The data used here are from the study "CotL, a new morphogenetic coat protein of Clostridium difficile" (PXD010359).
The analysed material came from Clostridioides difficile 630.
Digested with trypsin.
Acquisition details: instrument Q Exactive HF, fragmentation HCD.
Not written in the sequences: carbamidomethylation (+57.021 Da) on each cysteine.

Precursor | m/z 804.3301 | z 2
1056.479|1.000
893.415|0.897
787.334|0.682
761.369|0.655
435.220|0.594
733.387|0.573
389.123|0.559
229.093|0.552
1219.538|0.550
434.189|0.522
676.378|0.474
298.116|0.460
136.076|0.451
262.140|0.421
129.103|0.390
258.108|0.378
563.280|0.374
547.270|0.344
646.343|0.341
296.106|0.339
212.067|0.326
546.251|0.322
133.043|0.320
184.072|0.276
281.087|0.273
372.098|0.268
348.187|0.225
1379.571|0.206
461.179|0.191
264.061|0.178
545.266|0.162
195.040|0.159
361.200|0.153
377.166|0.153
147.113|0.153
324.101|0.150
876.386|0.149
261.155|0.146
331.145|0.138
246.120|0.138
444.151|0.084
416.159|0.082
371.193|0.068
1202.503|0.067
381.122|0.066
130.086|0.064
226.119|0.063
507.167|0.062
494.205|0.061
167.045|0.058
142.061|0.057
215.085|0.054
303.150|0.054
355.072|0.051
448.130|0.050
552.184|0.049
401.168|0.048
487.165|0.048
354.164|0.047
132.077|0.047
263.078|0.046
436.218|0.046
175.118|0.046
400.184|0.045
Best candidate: NNCYYCGIQSSNK - 0.99
PTMs: only the fixed ones
Mass error: -3.0 ppm
Intensity explained: 57%
Bond coverage: 10 of 12
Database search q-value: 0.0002
Protein's organism: Clostridioides difficile
Explained peaks: 129.10 is y1-H2O, 130.09 is y1-NH3, 133.04 is imm C(cam), 136.08 is imm Y, 147.11 is y1, 212.07 is b2-NH3, 229.09 is b2, 261.16 is y2, 296.11 is internal CY-CO, 324.10 is internal CY, 331.15 is internal CGI, 348.19 is y3, 372.10 is b3-NH3, 381.12 is internal YCG, 389.12 is b3, 435.22 is y4, 487.17 is internal CYY, 494.21 is internal YCGI, 545.27 is y5-H2O, 546.25 is y5-NH3, 552.18 is b4, 563.28 is y5, 733.39 is y7, 876.39 is y8-NH3, 893.42 is y8, 1056.48 is y9, 1202.50 is y10-NH3, 1219.54 is y10, 1379.57 is y11